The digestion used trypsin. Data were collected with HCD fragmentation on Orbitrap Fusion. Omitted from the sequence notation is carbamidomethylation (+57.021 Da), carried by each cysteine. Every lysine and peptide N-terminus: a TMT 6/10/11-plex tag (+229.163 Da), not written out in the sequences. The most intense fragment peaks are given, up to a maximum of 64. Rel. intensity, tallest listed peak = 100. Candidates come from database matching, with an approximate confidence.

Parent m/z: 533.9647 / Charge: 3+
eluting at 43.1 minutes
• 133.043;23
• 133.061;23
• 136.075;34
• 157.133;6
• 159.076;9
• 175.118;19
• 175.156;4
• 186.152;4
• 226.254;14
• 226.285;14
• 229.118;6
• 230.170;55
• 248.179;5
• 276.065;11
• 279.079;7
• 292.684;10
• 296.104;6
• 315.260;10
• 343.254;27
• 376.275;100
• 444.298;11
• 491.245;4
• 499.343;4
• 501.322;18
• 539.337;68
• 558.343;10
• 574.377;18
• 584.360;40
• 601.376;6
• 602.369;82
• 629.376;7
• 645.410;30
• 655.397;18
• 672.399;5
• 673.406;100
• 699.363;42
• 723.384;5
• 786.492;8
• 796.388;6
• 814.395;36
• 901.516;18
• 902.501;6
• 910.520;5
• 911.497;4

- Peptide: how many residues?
  Length: 10 residues.

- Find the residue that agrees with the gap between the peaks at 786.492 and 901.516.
  The peaks are 115.024 apart, matching aspartate (D) with residue mass 115.027.

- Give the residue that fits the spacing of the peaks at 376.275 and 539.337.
  Between the peaks lies a gap of 163.062, matching tyrosine (Y), for which the residue mass is 163.063.

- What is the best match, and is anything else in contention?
  LTGTAIDCYK [0.99]

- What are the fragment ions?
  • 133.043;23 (imm C(cam))
• 133.061;23 (?)
• 136.075;34 (imm Y)
• 157.133;6 (?)
• 159.076;9 (int. TG)
• 175.118;19 (?)
• 175.156;4 (?)
• 186.152;4 (?)
• 226.254;14 (?)
• 226.285;14 (?)
• 229.118;6 (int. ID)
• 230.170;55 (tag ion)
• 248.179;5 (?)
• 276.065;11 (int. DC)
• 279.079;7 (?)
• 292.684;10 (?)
• 296.104;6 (?)
• 315.260;10 (a1)
• 343.254;27 (b1)
• 376.275;100 (y1)
• 444.298;11 (b2)
• 491.245;4 (y6-NH3^2+)
• 499.343;4 (?)
• 501.322;18 (b3)
• 539.337;68 (y2)
• 558.343;10 (?)
• 574.377;18 (a4)
• 584.360;40 (b4-H2O)
• 601.376;6 (?)
• 602.369;82 (b4)
• 629.376;7 (?)
• 645.410;30 (a5)
• 655.397;18 (b5-H2O)
• 672.399;5 (?)
• 673.406;100 (b5)
• 699.363;42 (y3)
• 723.384;5 (?)
• 786.492;8 (b6)
• 796.388;6 (y4-H2O)
• 814.395;36 (y4)
• 901.516;18 (b7)
• 902.501;6 (?)
• 910.520;5 (?)
• 911.497;4 (?)

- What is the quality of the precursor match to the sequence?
  The calculated m/z equals 533.9654; accordingly, the error equals -1.3 ppm.